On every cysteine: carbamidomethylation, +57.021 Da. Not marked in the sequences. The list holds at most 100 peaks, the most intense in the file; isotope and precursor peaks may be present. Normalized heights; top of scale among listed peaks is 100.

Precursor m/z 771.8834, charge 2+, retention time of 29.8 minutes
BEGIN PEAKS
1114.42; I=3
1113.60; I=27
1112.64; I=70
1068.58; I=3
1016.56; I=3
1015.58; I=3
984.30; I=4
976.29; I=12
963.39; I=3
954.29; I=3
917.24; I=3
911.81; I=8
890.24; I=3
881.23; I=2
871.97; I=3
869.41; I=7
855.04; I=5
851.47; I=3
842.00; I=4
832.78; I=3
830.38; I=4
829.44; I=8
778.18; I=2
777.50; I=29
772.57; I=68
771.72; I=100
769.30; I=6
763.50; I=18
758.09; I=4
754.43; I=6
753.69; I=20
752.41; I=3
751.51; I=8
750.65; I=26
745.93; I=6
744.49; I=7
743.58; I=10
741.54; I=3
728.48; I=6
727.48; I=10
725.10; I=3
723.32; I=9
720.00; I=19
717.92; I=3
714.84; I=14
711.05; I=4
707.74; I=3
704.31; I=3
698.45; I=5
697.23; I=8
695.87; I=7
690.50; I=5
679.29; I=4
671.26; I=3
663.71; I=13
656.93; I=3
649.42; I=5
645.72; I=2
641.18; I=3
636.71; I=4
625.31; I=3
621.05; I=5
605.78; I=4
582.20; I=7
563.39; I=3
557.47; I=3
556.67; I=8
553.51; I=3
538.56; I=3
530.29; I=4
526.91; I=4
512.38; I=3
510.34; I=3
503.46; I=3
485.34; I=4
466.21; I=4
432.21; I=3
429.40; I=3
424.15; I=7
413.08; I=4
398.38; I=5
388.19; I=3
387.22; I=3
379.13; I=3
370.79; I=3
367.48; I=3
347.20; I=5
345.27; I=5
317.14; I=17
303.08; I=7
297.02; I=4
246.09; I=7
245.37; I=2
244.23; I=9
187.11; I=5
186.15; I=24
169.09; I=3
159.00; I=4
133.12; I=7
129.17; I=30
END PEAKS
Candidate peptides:
* [+43.0058]-AMGKPGEPSAAASTPK 85%
Modifications: carbamylation on the N-terminus; Chemical formula: C64H107N19O23S; Bonds covered: 10 of 15; Observed mass: 1541.752 Da; Residues whose order the peaks leave open: G6-E7, P8-A11, P15-K16
Peak identities: y1-H2O = 129.17, y2 = 244.23, b2 = 246.09, b3 = 303.08, y3 = 345.27, y4 = 432.21, y5 = 503.46, b5-H2O = 510.34, b7-NH3 = 697.23, y15++ = 714.84, y9 = 829.44, y9 M+1 = 830.38, y11 = 1015.58, y11 M+1 = 1016.56, y12 = 1112.64, y12 M+1 = 1113.60

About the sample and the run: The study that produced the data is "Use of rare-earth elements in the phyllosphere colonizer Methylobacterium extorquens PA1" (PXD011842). Organism of origin: Methylorubrum extorquens PA1. The sample: strain: PA1; material: bacterial cells; setting: in planta (Arabidopsis thaliana phyllosphere). enzyme=trypsin. The mass spectrometer used was Orbitrap Fusion, with HCD as the fragmentation method. Fragment tolerance: 0.5 m/z.